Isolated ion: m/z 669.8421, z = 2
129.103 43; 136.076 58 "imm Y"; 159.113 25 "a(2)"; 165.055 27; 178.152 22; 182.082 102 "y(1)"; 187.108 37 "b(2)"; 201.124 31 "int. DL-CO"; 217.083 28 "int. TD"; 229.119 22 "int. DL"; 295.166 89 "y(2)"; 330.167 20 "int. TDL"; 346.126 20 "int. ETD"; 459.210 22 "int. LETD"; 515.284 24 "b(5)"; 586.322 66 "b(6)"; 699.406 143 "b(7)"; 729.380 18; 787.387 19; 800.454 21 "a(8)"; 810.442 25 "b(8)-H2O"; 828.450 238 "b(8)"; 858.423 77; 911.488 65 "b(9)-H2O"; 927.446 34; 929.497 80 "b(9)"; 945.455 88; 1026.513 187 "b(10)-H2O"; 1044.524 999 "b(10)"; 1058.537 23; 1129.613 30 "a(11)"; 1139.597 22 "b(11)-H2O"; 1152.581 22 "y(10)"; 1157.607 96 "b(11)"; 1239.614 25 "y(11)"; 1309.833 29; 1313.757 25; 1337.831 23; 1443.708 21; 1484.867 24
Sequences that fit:
- VSAKEALETDLY (confidence 99%)
Formula: C59H95N13O22 | Precursor mass error: -1.4 ppm | Explained intensity: 84% | Backbone bonds with an ion: 9 of 11

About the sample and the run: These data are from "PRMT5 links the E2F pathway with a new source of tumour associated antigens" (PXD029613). The sample under study is from Homo sapiens. Recorded for this sample: strain: HCT116; material: colon cancer cells. Sample preparation did not include digestion with a protease. The instrument used was Orbitrap Fusion Lumos.